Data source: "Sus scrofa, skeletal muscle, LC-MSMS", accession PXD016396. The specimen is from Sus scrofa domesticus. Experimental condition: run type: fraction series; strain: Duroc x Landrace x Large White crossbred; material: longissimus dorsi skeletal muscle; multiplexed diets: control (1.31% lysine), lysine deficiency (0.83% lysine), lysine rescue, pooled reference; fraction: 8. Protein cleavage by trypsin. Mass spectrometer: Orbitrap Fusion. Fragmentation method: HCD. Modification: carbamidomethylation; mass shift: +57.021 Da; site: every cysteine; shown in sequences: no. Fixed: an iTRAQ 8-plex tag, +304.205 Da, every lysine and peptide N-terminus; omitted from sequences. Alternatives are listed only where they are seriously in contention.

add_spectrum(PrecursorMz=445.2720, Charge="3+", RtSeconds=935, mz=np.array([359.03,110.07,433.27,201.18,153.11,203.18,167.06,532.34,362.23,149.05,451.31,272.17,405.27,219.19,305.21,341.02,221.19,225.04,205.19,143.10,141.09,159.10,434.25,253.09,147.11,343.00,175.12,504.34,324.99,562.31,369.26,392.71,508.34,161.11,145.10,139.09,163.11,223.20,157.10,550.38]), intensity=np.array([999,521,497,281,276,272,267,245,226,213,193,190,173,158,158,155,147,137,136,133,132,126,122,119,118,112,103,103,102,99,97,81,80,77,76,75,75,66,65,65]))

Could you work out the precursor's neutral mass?
The expression (m/z − 1.00728) × 3 evaluates to 1332.794 Da.

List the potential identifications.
{"GAVHDVK": "fairly confident"}

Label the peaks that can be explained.
imm H (110.07); intact tag (305.21); b1 (362.23); b5++ (392.71); a2 (405.27); b2 (433.27); y1 (451.31); a3 (504.34); b3 (532.34); y2 (550.38)